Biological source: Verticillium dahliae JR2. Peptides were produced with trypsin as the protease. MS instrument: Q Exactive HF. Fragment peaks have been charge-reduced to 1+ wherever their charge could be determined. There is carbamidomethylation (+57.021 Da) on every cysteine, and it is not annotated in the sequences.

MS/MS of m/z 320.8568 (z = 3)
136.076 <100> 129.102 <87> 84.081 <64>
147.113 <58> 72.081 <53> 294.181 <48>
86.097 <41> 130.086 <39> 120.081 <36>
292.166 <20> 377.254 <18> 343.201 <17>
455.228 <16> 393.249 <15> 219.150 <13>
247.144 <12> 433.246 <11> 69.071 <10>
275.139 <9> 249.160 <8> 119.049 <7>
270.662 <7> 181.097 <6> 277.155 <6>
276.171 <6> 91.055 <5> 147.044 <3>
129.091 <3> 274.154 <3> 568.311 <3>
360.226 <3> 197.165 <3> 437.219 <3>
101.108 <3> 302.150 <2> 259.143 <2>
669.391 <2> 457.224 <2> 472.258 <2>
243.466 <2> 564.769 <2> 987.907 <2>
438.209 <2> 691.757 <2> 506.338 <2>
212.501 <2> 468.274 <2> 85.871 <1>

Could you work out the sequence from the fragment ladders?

The precursor's neutral mass is 959.549 Da, given m/z 320.8568 and charge 3+.

For the y series, read from the C-terminus and start from water plus a proton (19.018):
y1 147.113: +128.095 = K
y2 294.181: +147.068 = F
y3 393.249: +99.068 = V
y4 506.338: +113.089 = L/I
y5 669.391: +163.053 = Y
From the last y ion up to MH+: 291.16 = perhaps K + Y (order unknown)

The b ions, taken from the N-terminus, build up from a proton (1.007):
b2 292.166: +291.159 = perhaps K + Y (order unknown)
b3 455.228: +163.062 = Y
b4 568.311: +113.083 = L/I
Step from the last b ion to MH+ less water: 374.23 = residues left unassigned

From these steps alone: (291.159 Da)YLVFK. Mass does not tell L from I, so L stands for either.

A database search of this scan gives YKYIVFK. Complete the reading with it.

YK accounts for the 291.159 gap (calc. 291.158).
Calculated mass 959.548 Da; observed 959.549 Da.

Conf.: 0.99
Fragment annotation:
  147.11 y1
  294.18 y2
  393.25 y3
  506.34 y4
  669.39 y5
  292.17 b2
  455.23 b3
  568.31 b4
  129.10 y1-H2O
  130.09 y1-NH3
  276.17 y2-H2O
  277.16 y2-NH3
  274.15 b2-H2O
  275.14 b2-NH3
  437.22 b3-H2O
  219.15 internal VF-CO
  247.14 internal VF
  360.23 internal IVF
  72.08 imm. V
  84.08 imm. K-NH3
  86.10 imm. L/I
  101.11 imm. K
  120.08 imm. F
  136.08 imm. Y